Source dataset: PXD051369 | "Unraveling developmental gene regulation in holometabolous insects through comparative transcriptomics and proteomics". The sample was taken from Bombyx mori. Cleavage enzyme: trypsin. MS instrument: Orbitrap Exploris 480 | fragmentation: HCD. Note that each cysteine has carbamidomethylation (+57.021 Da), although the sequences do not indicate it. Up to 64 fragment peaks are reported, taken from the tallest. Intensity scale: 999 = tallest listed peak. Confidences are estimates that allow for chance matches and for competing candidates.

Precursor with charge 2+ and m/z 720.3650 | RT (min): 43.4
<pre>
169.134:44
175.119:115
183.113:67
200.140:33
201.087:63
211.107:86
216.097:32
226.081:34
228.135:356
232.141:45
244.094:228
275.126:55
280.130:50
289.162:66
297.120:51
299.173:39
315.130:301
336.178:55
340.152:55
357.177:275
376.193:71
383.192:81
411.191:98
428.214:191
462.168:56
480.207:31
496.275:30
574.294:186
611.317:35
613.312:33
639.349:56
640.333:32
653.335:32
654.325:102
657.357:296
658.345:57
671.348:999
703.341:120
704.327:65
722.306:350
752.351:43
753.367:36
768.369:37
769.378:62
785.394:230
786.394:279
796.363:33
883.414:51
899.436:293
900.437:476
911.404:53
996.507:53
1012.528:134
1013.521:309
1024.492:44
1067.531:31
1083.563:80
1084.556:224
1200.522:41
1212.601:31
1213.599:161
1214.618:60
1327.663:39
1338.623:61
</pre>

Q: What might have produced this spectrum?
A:
1. INEALNNPPTSGGR (confidence 99%)

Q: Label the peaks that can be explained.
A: 175.12 -> y1 | 200.14 -> a2 | 201.09 -> EA internal | 211.11 -> b2-17 | 216.10 -> NE-28 internal | 226.08 -> NE-18 internal | 228.14 -> b2 | 232.14 -> y2 | 244.09 -> NE internal | 289.16 -> y3 | 297.12 -> NEA-18 internal | 299.17 -> ALN internal | 315.13 -> NEA internal | 336.18 -> y7^2 | 340.15 -> b3-17 | 357.18 -> b3 | 376.19 -> y4 | 383.19 -> PPTS internal | 411.19 -> b4-17 | 428.21 -> b4 | 574.29 -> y6 | 653.34 -> y7-18 | 654.33 -> y7-17 | 671.35 -> y7 | 752.35 -> b7-17 | 768.37 -> y8-17 | 769.38 -> b7 | 785.39 -> y8 | 899.44 -> y9 | 1012.53 -> y10 | 1083.56 -> y11 | 1212.60 -> y12

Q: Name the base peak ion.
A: m/z 671.348 is labelled y7, which refers to the last 7 residues (PPTSGGR), charge 1+.

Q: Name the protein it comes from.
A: Proteasomal ubiquitin receptor ADRM1 homolog (A0A8R2QSL1), residues 123 to 136; it is shared, with other genes numbering 1.

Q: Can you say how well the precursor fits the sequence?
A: The theoretical m/z is 720.3655, which gives an error of -0.7 ppm.